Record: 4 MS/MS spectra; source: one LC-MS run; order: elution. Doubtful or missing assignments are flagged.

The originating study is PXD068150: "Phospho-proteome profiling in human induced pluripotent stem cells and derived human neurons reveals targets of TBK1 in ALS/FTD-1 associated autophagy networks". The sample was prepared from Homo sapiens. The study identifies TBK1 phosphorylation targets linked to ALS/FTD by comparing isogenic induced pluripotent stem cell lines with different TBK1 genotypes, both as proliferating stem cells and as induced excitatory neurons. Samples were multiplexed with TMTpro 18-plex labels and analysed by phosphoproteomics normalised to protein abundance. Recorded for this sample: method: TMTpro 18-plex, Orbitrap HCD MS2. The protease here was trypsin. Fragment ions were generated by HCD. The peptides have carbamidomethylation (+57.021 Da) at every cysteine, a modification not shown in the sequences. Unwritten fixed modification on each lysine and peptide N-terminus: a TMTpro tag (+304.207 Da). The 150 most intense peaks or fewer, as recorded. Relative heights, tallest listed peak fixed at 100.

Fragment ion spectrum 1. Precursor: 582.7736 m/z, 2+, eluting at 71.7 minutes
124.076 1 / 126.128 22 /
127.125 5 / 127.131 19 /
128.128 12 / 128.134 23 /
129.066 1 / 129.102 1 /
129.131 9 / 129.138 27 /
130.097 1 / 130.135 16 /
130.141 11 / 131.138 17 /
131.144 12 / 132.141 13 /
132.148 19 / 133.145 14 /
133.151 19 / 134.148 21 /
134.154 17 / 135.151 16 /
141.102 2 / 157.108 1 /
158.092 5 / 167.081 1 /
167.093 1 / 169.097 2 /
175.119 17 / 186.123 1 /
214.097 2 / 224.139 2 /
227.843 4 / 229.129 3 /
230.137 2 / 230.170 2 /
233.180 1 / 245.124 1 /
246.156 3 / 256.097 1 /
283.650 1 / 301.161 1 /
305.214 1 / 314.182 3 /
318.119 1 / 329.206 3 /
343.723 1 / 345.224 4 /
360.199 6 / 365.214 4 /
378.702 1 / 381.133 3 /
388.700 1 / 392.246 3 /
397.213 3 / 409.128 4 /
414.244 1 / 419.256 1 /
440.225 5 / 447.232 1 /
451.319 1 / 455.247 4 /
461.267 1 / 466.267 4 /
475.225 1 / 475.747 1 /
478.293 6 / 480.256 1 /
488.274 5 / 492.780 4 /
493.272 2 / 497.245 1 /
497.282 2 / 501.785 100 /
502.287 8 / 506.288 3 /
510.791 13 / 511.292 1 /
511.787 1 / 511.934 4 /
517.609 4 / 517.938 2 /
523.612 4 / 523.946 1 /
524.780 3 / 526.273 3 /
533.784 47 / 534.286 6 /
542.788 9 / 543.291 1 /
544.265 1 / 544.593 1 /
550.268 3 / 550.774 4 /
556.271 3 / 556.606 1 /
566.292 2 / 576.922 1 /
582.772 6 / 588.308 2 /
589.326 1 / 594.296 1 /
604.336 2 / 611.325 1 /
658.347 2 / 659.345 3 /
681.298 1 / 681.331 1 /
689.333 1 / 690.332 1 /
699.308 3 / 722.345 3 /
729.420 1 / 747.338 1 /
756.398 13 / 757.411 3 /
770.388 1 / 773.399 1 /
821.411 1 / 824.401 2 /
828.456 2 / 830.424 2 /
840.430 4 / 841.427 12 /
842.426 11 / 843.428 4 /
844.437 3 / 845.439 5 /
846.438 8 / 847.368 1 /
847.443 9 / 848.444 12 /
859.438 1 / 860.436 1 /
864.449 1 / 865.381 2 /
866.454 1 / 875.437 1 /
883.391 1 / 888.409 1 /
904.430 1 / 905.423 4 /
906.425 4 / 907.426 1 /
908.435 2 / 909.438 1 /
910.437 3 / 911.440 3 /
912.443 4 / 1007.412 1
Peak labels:
  126.128 reporter
  127.125 reporter
  127.131 reporter
  128.128 reporter
  128.134 reporter
  129.131 reporter
  129.138 reporter
  130.135 reporter
  130.141 reporter
  131.138 reporter
  131.144 reporter
  132.141 reporter
  132.148 reporter
  133.145 reporter
  133.151 reporter
  134.148 reporter
  134.154 reporter
  135.151 reporter
  157.108 y1-H2O
  158.092 y1-NH3
  175.119 y1
  229.129 y2-NH3
  246.156 y2
  305.214 intact tag
  345.224 y3
  392.246 b1
  414.244 y4-H3PO4
  478.293 a2
  488.274 b2-H2O
  506.288 b2
  533.784 prec-H3PO4 2+
  534.286 prec-H3PO4 2+ isotope
  550.774 prec-CH4SO 2+
  582.772 prec 2+
  589.326 b3-CH4SO
  722.345 b4-H3PO4
  821.411 b5-H3PO4
Plausible peptides: {"SNM[Oxidation]S[Phospho]VAR": "high"}
Elemental formula: C37[13C]7H79N12[15N]2O18PS | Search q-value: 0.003

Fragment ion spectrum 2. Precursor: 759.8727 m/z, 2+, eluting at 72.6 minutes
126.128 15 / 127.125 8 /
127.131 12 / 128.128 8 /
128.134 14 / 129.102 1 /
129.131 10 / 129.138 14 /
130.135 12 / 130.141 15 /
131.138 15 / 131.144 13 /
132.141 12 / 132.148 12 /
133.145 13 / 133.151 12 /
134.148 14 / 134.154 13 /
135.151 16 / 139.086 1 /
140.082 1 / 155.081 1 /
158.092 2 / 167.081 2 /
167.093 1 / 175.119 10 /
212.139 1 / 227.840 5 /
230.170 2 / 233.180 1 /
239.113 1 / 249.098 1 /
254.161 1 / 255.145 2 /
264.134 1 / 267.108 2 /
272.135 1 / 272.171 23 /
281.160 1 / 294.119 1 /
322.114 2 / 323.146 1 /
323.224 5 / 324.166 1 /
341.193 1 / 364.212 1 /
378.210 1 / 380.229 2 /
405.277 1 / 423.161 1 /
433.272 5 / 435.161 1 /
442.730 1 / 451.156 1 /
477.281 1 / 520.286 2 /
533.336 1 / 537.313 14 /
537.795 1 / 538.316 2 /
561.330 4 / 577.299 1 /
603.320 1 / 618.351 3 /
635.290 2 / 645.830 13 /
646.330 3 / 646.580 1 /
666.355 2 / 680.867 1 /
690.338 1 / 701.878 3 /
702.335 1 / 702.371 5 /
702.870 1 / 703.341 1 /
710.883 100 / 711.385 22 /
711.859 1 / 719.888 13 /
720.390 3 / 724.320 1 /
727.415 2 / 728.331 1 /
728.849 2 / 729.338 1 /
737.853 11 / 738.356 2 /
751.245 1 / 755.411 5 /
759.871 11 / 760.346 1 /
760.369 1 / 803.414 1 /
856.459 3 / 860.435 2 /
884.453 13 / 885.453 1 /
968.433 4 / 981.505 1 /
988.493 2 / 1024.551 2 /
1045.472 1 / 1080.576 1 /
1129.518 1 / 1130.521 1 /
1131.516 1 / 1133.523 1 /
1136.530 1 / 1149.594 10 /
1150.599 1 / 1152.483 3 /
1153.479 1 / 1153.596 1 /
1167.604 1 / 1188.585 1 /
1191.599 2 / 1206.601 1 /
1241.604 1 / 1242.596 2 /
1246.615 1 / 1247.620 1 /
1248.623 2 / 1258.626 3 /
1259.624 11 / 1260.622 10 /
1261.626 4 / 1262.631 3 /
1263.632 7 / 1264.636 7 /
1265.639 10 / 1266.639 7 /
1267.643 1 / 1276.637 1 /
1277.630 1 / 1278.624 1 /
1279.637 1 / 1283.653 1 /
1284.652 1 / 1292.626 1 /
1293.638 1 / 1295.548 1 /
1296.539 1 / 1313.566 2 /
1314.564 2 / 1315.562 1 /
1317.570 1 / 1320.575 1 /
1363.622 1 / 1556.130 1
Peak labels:
  126.128 reporter
  127.125 reporter
  127.131 reporter
  128.128 reporter
  128.134 reporter
  129.131 reporter
  129.138 reporter
  130.135 reporter
  130.141 reporter
  131.138 reporter
  131.144 reporter
  132.141 reporter
  132.148 reporter
  133.145 reporter
  133.151 reporter
  134.148 reporter
  134.154 reporter
  135.151 reporter
  158.092 y1-NH3
  175.119 y1
  239.113 internal-HE-CO
  249.098 internal-HE-H2O
  254.161 y2-H2O
  255.145 y2-NH3
  267.108 internal-HE
  272.171 y2
  323.146 internal-QGH
  341.193 y3-H3PO4
  405.277 a1
  433.272 b1
  442.730 b5 2+
  533.336 a2
  537.313 y5-H3PO4
  538.316 y5-H3PO4 isotope
  561.330 b2
  618.351 b3
  635.290 y5
  666.355 y6-H3PO4
  710.883 prec-H3PO4 2+
  711.385 prec-H3PO4 2+ isotope
  727.415 a4
  755.411 b4
  759.871 prec 2+
  760.369 prec 2+ isotope
  803.414 y7-H3PO4
  856.459 a5
  860.435 y8-H3PO4
  884.453 b5
  885.453 b5 isotope
  981.505 b6
  988.493 y9-H3PO4
  1080.576 b7
  1149.594 b8-H3PO4
  1150.599 b8-H3PO4 isotope
Plausible peptides: {"QQGHEPVS[Phospho]PR": "high"}
Elemental formula: C55[13C]7H101N18[15N]2O22P | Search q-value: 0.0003

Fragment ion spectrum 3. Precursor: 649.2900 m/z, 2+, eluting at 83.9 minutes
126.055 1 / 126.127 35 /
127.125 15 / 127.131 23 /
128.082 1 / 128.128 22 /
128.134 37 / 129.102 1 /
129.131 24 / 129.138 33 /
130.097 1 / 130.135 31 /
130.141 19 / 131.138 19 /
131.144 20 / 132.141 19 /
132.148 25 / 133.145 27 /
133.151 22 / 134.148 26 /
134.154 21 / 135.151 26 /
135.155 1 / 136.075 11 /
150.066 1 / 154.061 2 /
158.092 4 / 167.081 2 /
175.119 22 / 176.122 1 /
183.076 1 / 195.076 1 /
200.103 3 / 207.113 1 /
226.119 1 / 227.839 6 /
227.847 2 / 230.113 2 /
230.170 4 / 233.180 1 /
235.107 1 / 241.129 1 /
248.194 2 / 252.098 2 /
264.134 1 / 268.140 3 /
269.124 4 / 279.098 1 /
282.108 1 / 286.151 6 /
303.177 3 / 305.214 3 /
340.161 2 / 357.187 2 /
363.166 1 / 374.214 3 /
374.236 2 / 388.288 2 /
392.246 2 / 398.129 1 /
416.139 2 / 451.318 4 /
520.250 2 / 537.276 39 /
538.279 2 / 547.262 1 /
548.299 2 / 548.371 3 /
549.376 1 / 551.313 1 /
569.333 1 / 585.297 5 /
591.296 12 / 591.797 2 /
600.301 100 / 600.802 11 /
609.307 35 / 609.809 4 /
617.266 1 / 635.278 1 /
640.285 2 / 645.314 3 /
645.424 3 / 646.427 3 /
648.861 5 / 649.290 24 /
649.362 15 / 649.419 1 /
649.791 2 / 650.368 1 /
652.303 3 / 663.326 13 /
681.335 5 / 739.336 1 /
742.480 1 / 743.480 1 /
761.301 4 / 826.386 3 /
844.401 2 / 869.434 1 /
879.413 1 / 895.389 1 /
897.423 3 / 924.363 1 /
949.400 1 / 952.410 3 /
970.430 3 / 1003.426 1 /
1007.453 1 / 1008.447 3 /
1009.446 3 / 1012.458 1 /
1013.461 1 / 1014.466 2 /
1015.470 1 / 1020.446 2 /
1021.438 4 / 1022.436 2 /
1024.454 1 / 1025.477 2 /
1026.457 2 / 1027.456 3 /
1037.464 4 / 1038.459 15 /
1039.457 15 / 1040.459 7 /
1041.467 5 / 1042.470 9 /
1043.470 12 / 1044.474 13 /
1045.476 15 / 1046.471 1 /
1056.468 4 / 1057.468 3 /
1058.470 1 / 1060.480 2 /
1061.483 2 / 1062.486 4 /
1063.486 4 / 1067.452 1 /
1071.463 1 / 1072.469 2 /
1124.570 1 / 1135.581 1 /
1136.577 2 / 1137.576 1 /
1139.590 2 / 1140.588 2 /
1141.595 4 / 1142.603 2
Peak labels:
  126.127 reporter
  127.125 reporter
  127.131 reporter
  128.128 reporter
  128.134 reporter
  129.131 reporter
  129.138 reporter
  130.135 reporter
  130.141 reporter
  131.138 reporter
  131.144 reporter
  132.141 reporter
  132.148 reporter
  133.145 reporter
  133.151 reporter
  134.148 reporter
  134.154 reporter
  135.151 reporter
  135.155 reporter
  136.075 Y immonium
  158.092 y1-NH3
  175.119 y1
  176.122 y1 isotope
  200.103 internal-AQ
  207.113 internal-YA-CO
  235.107 internal-YA
  279.098 internal-DY
  286.151 y2-NH3
  303.177 y2
  305.214 intact tag
  357.187 y3-NH3
  363.166 internal-YAQ
  374.214 y3
  392.246 b1
  520.250 y4-NH3
  537.276 y4
  538.279 y4 isotope
  548.299 b3-H3PO4
  600.301 prec-H3PO4 2+
  600.802 prec-H3PO4 2+ isotope
  635.278 y5-NH3
  640.285 prec-H2O 2+
  649.290 prec 2+
  649.791 prec 2+ isotope
  652.303 y5
  663.326 b4-H3PO4
  739.336 y6
  761.301 b4
  826.386 b5-H3PO4
  897.423 b6-H3PO4
  924.363 b5
  1025.477 b7-H3PO4
Plausible peptides: {"SS[Phospho]SDYAQR": "medium", "S[Phospho]SSDYAQR": "very low"}

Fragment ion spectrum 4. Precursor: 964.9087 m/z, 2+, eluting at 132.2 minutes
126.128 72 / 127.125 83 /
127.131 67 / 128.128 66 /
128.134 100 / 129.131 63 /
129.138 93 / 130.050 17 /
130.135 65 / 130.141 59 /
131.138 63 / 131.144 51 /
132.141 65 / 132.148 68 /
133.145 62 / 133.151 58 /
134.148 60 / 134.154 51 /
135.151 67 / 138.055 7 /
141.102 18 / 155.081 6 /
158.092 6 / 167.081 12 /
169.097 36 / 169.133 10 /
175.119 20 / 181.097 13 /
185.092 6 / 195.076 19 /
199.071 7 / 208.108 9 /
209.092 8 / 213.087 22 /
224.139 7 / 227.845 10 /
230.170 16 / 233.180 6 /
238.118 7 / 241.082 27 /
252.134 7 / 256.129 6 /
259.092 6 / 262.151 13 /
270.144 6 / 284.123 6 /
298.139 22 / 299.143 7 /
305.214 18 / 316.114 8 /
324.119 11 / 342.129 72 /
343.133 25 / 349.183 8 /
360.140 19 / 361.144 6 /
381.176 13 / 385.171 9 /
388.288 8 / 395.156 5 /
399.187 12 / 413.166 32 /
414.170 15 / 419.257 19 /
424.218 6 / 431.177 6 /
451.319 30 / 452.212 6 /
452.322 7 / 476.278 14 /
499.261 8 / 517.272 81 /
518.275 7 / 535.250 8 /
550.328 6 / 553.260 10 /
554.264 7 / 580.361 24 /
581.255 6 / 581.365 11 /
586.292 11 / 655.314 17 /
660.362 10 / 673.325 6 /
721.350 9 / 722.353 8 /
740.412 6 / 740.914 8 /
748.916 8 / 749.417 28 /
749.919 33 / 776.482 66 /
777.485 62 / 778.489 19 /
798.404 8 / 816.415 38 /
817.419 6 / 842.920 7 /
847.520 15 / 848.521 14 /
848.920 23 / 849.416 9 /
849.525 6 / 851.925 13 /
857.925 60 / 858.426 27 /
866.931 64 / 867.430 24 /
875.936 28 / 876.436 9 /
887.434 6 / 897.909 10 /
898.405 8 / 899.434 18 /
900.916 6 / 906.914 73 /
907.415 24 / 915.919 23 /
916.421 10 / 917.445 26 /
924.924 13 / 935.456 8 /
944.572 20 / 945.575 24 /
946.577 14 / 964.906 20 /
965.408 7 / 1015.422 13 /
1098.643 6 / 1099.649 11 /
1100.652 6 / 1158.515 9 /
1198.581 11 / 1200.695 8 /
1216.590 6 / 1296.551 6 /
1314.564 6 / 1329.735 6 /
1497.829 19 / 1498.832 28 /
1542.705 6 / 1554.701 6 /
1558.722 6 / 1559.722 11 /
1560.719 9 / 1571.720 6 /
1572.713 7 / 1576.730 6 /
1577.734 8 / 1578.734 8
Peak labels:
  126.128 reporter
  127.125 reporter
  127.131 reporter
  128.128 reporter
  128.134 reporter
  129.131 reporter
  129.138 reporter
  130.135 reporter
  130.141 reporter
  131.138 reporter
  131.144 reporter
  132.141 reporter
  132.148 reporter
  133.145 reporter
  133.151 reporter
  134.148 reporter
  134.154 reporter
  135.151 reporter
  158.092 y1-NH3
  175.119 y1
  262.151 y2
  305.214 intact tag
  349.183 y3
  419.257 b1
  476.278 b2
  499.261 y5-H2O
  517.272 y5
  518.275 y5 isotope
  586.292 y6-H3PO4
  660.362 b4
  673.325 y7-H3PO4
  816.415 b6-H3PO4
  817.419 b6-H3PO4 isotope
  915.919 prec-H3PO4 2+
  916.421 prec-H3PO4 2+ isotope
  917.445 y9-H3PO4
  964.906 prec 2+
  965.408 prec 2+ isotope
  1015.422 y9
  1158.515 b8
  1314.564 b10-H3PO4
Plausible peptides: {"NGPSSS[Phospho]PFSS[Phospho]PASSR": "medium", "NGPSS[Phospho]SPFSS[Phospho]PASSR": "very low"}